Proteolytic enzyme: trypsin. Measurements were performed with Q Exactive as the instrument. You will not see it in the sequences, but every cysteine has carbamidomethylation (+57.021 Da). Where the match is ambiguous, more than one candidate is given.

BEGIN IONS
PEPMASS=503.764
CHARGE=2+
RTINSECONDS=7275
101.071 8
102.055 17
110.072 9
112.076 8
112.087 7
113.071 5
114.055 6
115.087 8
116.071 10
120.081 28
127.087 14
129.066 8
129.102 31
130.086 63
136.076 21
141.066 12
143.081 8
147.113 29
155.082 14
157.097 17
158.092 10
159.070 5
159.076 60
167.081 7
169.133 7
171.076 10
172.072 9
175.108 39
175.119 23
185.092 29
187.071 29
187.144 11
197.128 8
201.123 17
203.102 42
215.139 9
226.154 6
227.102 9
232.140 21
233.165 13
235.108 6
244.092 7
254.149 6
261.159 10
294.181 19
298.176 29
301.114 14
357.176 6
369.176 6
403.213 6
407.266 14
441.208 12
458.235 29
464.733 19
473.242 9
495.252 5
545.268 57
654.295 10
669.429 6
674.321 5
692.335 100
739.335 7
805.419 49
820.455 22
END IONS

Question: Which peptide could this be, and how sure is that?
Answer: DAGNEIIFK
Estimated confidence: 99%

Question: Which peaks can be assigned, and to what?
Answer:
ion	m/z
imm(E)	102.06
imm(F)	120.08
y1-18	129.10
y1-17	130.09
y1	147.11
a2	159.08
b2	187.07
b3	244.09
y2	294.18
internal-GNE	301.11
internal-NEI	357.18
y3	407.27
prec-17^2+	495.25
y7	820.46

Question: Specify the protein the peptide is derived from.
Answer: BMA-SPG-7, isoform d (bma-spg-7, A0A0I9NBH9), residues 561 to 569.

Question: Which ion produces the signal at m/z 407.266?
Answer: For m/z 407.266, the assignment is y3: the last 3 residues (IFK), charge 1+.

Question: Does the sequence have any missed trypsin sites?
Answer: There are none.